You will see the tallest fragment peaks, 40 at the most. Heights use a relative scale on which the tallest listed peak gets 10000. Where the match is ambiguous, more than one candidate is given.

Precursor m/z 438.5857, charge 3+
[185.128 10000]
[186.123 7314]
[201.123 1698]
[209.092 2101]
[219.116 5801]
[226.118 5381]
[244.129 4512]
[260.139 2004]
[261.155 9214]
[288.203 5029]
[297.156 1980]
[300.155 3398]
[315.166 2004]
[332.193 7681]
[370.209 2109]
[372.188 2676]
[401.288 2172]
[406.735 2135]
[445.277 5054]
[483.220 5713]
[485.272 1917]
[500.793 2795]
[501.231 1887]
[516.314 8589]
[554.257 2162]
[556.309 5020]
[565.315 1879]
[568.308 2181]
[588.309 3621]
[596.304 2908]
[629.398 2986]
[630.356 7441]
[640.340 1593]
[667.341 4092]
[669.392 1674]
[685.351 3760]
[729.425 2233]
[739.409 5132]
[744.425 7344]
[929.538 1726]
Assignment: AIEAGKDIALANK
Certainty: 0.99
Also possible: none in contention
Modified residues: none
Formula: C57H100N16O19
Mass error: +0.2 ppm
Matched intensity: 58%
Backbone bonds with an ion: 9 of 12
Protein match: 1-deoxy-D-xylulose 5-phosphate reductoisomerase (dxr, Q8KG43)
Location: 111-123
Taxon: Chlorobaculum tepidum
Precursor neutral mass: 1312.735 Da
What each peak is:
- y2+, 261.16
- y3+, 332.19
- y4+, 445.28
- y5+, 516.31
- y6+, 629.40
- y7+, 744.43
- y9+, 929.54
- y10++, 500.79
- y11++, 565.32
- b2+, 185.13
- b7+, 685.35
- y2-NH3+, 244.13
- y3-NH3+, 315.17
- y11-H2O++, 556.31
- b7-H2O+, 667.34
- int GK, 186.12
- int DIA, 300.16
- int ALAN, 370.21
- int AGKD, 372.19

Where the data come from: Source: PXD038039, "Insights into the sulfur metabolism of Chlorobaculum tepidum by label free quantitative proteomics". Organism of origin: Chlorobaculum tepidum TLS. Cleaved with trypsin. The technique used to fragment the peptides was HCD.